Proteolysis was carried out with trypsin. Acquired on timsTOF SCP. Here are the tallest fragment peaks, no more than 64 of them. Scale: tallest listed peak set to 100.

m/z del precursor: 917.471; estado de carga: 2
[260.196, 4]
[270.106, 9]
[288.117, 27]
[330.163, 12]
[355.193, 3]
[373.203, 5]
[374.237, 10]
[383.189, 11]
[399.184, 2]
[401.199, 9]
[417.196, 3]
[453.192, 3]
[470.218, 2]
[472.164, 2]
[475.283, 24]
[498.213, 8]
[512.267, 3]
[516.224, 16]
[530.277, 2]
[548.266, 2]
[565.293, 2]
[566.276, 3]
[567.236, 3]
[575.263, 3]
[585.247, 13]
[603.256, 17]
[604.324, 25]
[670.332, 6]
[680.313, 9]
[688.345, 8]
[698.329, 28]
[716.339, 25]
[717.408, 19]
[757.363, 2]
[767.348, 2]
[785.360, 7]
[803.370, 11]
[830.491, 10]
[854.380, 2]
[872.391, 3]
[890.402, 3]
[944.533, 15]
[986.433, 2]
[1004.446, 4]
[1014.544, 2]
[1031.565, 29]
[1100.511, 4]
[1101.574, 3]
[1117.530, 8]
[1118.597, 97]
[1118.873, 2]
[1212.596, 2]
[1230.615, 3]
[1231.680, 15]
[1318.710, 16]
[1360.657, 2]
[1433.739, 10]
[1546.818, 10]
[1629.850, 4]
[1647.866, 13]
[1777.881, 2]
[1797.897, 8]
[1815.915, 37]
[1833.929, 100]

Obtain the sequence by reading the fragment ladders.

With m/z 917.471 and charge 2+, the precursor has a neutral mass of 1832.927 Da.

Beginning at water plus a proton (19.018), read the y ions from the C-terminus:
y2 260.196: +241.178 = possibly K + L/I (order not shown)
y3 374.237: +114.041 = N
y4 475.283: +101.046 = T
y5 604.324: +129.041 = E
y6 717.408: +113.084 = L/I
y7 830.491: +113.083 = L/I
y8 944.533: +114.042 = N
y9 1031.565: +87.032 = S
y10 1118.597: +87.032 = S
y11 1231.680: +113.083 = L/I
y12 1318.710: +87.030 = S
y13 1433.739: +115.029 = D
y14 1546.818: +113.079 = L/I
y15 1647.866: +101.048 = T
Remaining mass between the last y ion and MH+: 186.07 = possibly W, or A + D, or E + G (order not shown)

b ladder, read from the N-terminal end, beginning with a proton (1.007):
b? 288.117: +287.110 = possibly T + W (order not shown)
b? 401.199: +113.082 = L/I
b? 516.224: +115.025 = D
b? 603.256: +87.032 = S
b? 716.339: +113.083 = L/I
b? 803.370: +87.031 = S
b? 890.402: +87.032 = S
b? 1004.446: +114.044 = N
b? 1117.530: +113.084 = L/I
b? 1230.615: +113.085 = L/I

Sequence with mass gaps: [gap 186.07]TLDSLSSNLLETN[gap 241.178]. L stands for leucine or isoleucine, which have the same mass.

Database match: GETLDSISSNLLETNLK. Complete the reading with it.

186.07 Da is GE, whose residues add up to 186.064.
241.178 Da is LK, whose residues add up to 241.179.
Its calculated mass is 1832.937 Da, and the precursor gives 1832.927.

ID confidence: 99%
Interpreted peaks:
260.196 y2
270.106 b3-18
288.117 b3
330.163 internal-TLD
373.203 a4
374.237 y3
383.189 b4-18
401.199 b4
417.196 internal-TLDS
475.283 y4
498.213 b5-18
516.224 b5
575.263 a6
585.247 b6-18
603.256 b6
604.324 y5
688.345 a7
698.329 b7-18
716.339 b7
717.408 y6
785.360 b8-18
803.370 b8
830.491 y7
872.391 b9-18
890.402 b9
944.533 y8
986.433 b10-18
1004.446 b10
1014.544 y9-17
1031.565 y9
1100.511 b11-17
1101.574 y10-17
1117.530 b11
1118.597 y10
1212.596 b12-18
1230.615 b12
1231.680 y11
1318.710 y12
1433.739 y13
1546.818 y14
1629.850 y15-18
1647.866 y15
1833.929 precursor